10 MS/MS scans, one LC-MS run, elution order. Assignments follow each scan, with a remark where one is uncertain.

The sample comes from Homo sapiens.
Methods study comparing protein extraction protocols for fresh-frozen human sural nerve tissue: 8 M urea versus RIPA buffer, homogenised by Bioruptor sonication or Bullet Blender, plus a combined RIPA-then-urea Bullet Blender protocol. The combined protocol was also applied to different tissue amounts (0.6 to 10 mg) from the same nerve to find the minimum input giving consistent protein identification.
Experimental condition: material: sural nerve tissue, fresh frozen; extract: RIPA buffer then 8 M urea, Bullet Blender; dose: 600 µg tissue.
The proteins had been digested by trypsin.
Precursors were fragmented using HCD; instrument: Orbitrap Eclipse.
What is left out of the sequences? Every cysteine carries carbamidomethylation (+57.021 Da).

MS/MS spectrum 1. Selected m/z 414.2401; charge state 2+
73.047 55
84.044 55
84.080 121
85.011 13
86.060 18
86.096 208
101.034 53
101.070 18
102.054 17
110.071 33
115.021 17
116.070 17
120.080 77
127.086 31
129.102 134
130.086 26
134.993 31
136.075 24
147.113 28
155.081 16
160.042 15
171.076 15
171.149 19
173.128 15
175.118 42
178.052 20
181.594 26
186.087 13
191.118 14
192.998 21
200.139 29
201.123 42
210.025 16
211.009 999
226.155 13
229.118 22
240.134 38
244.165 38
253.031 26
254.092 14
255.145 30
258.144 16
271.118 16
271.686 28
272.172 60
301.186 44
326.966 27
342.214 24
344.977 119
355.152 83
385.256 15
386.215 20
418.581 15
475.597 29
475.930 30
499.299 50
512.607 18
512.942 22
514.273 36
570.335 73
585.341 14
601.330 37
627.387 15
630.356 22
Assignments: y1 = 175.118; y2 = 272.172; y3 = 385.256; y4 = 499.299; y5 = 570.335; y6++ = 342.214; b3 = 258.144; y2-NH3 = 255.145; b3-H2O = 240.134; immonium L/I = 86.096
Candidate sequences:
- GSLANIPR (0.95)
Precursor mass error: -0.5 ppm; Intensity explained: 17%; From protein: Asporin (ASPN, Q9BXN1); Neutral mass: 826.466 Da

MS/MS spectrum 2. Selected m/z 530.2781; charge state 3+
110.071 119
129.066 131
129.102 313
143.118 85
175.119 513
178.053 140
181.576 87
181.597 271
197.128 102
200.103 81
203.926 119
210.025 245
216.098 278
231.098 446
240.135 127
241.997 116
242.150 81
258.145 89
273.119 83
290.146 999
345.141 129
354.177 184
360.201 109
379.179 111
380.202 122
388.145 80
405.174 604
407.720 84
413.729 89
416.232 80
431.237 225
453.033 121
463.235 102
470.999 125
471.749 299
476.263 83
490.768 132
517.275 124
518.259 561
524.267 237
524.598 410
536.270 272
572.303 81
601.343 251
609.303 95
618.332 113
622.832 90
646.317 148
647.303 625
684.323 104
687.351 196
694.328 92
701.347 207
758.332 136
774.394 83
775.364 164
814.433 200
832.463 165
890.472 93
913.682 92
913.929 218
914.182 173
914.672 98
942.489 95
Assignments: y1 = 175.119; y3 = 360.201; y4 = 431.237; y6 = 601.343; y8++ = 413.729; y10++ = 490.768; y13++ = 618.332; b5 = 354.177; b8 = 609.303; precursor-H2O+++ = 524.267; precursor-NH3+++ = 524.598
Candidate sequences:
- GPAGAPGTPGPQGIAGQR (0.90)
Precursor mass error: +0.5 ppm; Intensity explained: 19%; From protein: Collagen alpha-1(I) chain (COL1A1, P02452); Neutral mass: 1587.812 Da

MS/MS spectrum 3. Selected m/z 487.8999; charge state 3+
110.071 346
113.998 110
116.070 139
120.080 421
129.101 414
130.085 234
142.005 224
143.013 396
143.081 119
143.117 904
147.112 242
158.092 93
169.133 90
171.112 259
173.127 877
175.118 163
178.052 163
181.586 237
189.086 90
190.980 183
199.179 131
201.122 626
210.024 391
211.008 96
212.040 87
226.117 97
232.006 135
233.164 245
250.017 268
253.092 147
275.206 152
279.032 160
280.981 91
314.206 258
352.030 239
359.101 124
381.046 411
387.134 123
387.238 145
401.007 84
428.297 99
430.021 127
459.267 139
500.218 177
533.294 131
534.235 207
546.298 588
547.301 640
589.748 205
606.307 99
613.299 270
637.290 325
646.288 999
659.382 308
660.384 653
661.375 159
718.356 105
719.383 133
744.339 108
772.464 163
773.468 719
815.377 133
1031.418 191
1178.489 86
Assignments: y1 = 147.112; y6 = 718.356; b3 = 387.134; b4 = 500.218; b5 = 613.299; b6 = 744.339; b7 = 815.377; b9++ = 534.235; y1-H2O = 129.101; y1-NH3 = 130.085; y2-NH3++ = 116.070; immonium H = 110.071; immonium F = 120.080
Candidate sequences:
- M[Oxidation]QE[Dehydrated]LLMAHDFTK (0.45)
Neutral mass: 1460.678 Da

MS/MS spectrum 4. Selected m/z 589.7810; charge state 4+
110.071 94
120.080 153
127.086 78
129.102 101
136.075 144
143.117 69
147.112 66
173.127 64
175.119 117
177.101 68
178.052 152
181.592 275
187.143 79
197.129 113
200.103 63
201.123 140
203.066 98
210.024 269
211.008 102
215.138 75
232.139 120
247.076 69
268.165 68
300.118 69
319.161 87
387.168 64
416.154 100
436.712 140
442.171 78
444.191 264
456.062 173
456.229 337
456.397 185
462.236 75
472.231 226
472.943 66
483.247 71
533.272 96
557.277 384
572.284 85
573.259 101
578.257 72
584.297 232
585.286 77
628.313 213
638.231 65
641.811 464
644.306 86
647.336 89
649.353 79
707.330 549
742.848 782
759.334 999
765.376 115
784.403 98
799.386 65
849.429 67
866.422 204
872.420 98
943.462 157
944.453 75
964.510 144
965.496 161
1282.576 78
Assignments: y1 = 175.119; y2 = 232.139; y4 = 456.229; y5 = 557.277; y6 = 628.313; y7 = 765.376; y8 = 866.422; y9 = 965.496; y9++ = 483.247; y11++ = 584.297; y12++ = 641.811; y13++ = 707.330; y14++ = 742.848; y15++ = 799.386; y15+++ = 533.272; b8 = 759.334; b9 = 872.420; b10 = 943.462; b4-H2O = 387.168; b5-H2O = 444.191; b7-H2O = 644.306; precursor-H2O++++ = 585.286; LS-CO internal = 173.127; LS internal = 201.123; MD internal = 247.076; immonium H = 110.071
Candidate sequences:
- M[Oxidation]ASVGLSD[Dehydrated]IAMDTTVTHATSHGR (0.45)
- M[Oxidation]AS[Dehydrated]VGLSDIAMDTTVTHATSHGR (0.25)
- M[Oxidation]ASVGLS[Dehydrated]DIAMDTTVTHATSHGR (0.20)
From protein: Basement membrane-specific heparan sulfate proteoglycan core protein (HSPG2, P98160); Neutral mass: 2355.095 Da

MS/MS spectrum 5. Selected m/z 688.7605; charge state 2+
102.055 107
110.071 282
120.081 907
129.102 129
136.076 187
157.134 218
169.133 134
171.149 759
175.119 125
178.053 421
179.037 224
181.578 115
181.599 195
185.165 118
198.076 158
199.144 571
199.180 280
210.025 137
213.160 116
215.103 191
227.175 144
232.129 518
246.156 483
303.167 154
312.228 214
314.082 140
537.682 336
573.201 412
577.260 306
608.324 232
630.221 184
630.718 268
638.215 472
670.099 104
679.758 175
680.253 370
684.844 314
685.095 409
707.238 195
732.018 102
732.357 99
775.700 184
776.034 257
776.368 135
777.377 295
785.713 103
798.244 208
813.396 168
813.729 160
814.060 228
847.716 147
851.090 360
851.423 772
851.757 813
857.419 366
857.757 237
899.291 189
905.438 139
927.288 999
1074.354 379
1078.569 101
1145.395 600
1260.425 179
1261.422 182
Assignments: y2 = 232.129; y3 = 303.167; b5 = 638.215; b6 = 798.244; b7 = 927.288; b8 = 1074.354; b9 = 1145.395; y2-NH3 = 215.103; a7 = 899.291; precursor-H2O++ = 679.758; precursor-NH3++ = 680.253; immonium E = 102.055; immonium F = 120.081; immonium Y = 136.076
Candidate sequences:
- M[Oxidation]TEYD[Dehydrated]CEFANV (0.50)
- M[Oxidation]T[Dehydrated]EYDCEFANV (0.20)
- M[Oxidation]TE[Dehydrated]YDCEFANV (0.15)
From protein: Dermatopontin (DPT, Q07507); Neutral mass: 1375.506 Da

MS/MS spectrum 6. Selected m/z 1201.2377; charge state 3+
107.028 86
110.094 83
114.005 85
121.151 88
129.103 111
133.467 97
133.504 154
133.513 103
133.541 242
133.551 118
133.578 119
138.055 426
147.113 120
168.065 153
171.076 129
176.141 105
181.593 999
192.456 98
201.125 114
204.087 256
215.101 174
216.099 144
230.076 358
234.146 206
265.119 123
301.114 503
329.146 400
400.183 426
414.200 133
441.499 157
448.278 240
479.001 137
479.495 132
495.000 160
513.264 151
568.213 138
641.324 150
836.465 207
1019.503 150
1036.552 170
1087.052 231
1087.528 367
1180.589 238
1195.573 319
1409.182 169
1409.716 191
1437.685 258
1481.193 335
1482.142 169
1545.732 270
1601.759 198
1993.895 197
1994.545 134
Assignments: no assignments
Candidate sequences: no confident match
Neutral mass: 3600.691 Da

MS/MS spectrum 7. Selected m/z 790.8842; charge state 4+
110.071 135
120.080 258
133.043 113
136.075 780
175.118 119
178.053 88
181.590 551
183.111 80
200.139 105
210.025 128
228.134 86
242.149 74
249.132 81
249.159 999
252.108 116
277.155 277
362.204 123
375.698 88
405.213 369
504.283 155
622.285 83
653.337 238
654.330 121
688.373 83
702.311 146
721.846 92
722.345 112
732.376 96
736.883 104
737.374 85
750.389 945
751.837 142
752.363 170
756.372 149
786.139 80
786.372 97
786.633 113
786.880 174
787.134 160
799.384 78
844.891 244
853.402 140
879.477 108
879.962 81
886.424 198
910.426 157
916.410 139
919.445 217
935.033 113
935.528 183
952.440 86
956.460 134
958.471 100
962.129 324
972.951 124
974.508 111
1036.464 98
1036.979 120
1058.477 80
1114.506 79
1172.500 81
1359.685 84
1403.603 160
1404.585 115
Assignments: y3 = 362.204; y6 = 653.337; y7 = 750.389; y7++ = 375.698; y8 = 910.426; y10 = 1172.500; y13 = 1403.603; y13++ = 702.311; y14++ = 751.837; y16++ = 844.891; y18++ = 958.471; y23+++ = 853.402; y24+++ = 886.424; y25+++ = 919.445; y26+++ = 962.129; y26++++ = 721.846; b2 = 277.155; b3 = 405.213; b4 = 504.283; b11 = 1359.685; b12++ = 736.883; b15++ = 879.477; y7-H2O = 732.376; a2 = 249.159; precursor-H2O++++ = 786.372; precursor-NH3++++ = 786.633; QV-CO internal = 200.139; QV internal = 228.134; IQ internal = 242.149; HN internal = 252.108; immonium H = 110.071; immonium F = 120.080; immonium C(cam) = 133.043; immonium Y = 136.075; precursor-NH3++++ isotope = 786.880; precursor-NH3++++ 2nd isotope = 787.134
Candidate sequences:
- YIQVVYLHNN[Deamidated]NISVVGSSDFCPPGHNTK (0.40)
- YIQVVYLHN[Deamidated]NNISVVGSSDFCPPGHNTK (0.40)
- YIQVVYLHNNN[Deamidated]ISVVGSSDFCPPGHNTK (0.15)
From protein: Decorin (DCN, P07585); Neutral mass: 3159.508 Da

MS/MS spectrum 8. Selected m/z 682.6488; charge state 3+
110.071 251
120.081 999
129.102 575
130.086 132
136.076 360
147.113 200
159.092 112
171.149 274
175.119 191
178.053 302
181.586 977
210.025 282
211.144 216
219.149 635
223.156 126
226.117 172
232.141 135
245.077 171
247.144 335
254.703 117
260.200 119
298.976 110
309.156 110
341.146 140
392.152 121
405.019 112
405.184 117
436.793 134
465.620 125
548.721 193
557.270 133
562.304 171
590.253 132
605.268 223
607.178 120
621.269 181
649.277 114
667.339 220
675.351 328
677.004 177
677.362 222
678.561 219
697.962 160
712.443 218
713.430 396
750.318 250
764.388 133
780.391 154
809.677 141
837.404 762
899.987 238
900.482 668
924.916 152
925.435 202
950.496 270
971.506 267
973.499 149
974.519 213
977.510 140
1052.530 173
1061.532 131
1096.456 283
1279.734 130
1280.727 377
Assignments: y1 = 175.119; y3++ = 226.117; y6 = 780.391; y7 = 837.404; y8 = 950.496; b5 = 621.269; b6 = 750.318; b9 = 1096.456; y9-NH3 = 1061.532; b5-CH4SO = 557.270; immonium F = 120.081; immonium Y = 136.076
Candidate sequences:
- M[Oxidation]S[Dehydrated]QYLESMQIGDTIEFR (0.25)
- M[Oxidation]SQYLE[Dehydrated]SMQIGDTIEFR (0.05)
Neutral mass: 2044.925 Da

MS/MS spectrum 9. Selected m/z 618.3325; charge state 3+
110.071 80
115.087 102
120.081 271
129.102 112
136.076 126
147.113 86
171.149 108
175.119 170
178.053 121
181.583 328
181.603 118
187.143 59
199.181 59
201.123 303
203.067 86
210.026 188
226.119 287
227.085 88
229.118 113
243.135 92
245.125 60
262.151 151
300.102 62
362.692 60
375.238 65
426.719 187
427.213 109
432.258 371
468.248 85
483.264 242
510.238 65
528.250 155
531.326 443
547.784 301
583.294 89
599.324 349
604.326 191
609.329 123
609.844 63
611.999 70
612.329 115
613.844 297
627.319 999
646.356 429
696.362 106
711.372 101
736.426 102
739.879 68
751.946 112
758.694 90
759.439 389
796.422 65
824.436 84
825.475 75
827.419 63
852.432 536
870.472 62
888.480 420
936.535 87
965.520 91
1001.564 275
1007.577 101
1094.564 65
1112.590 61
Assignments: y1 = 175.119; y2 = 262.151; y3 = 375.238; y4 = 432.258; y5 = 531.326; y6 = 646.356; y7 = 759.439; y8 = 888.480; y9 = 1001.564; y11++ = 613.844; b5 = 528.250; b6 = 627.319; b8 = 852.432; b9 = 965.520; b10 = 1094.564; y2-NH3 = 245.125; y8-H2O = 870.472; y10-NH3 = 1112.590; b2-H2O = 227.085; b5-H2O = 510.238; a6 = 599.324; a8 = 824.436; precursor-H2O+++ = 612.329; VT internal = 201.123; PQ internal = 226.119; LD internal = 229.118; LE internal = 243.135; PQLE internal = 468.248; PQLELD internal = 696.362
Candidate sequences:
- M[Oxidation]PT[Dehydrated]VTVPQLELDVGLSR (0.40)
- M[Oxidation]PTVT[Dehydrated]VPQLELDVGLSR (0.40)
Neutral mass: 1851.976 Da

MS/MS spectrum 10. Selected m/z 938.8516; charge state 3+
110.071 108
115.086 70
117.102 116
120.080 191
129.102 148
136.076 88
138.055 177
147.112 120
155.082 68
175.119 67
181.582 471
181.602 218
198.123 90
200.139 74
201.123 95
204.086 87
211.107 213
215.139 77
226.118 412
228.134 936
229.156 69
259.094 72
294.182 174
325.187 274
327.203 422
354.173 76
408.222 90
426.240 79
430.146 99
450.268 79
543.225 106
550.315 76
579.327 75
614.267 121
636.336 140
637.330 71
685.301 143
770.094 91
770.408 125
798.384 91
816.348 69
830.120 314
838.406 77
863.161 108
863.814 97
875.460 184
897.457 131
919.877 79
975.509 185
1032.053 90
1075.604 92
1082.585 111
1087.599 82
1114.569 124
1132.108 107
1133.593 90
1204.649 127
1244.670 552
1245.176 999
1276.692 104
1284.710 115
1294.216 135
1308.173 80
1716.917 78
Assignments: y1 = 147.112; y2 = 294.182; y4 = 450.268; y6 = 636.336; y18++ = 875.460; y20++ = 975.509; y21++ = 1032.053; y22++ = 1082.585; y23++ = 1132.108; y25++ = 1244.670; y25+++ = 830.120; y26++ = 1294.216; b2 = 228.134; b3 = 327.203; y1-H2O = 129.102; b2-NH3 = 211.107; a2 = 200.139; PGA internal = 226.118; QVP internal = 325.187; immonium F = 120.080; y25++ isotope = 1245.176
Candidate sequences:
- VQVPQVTLSLPGAQVAGGELLVGEGVFK and a sodium ion in place of a proton (+21.982 Da), position not fixed by the fragments (0.40)
Neutral mass: 2813.533 Da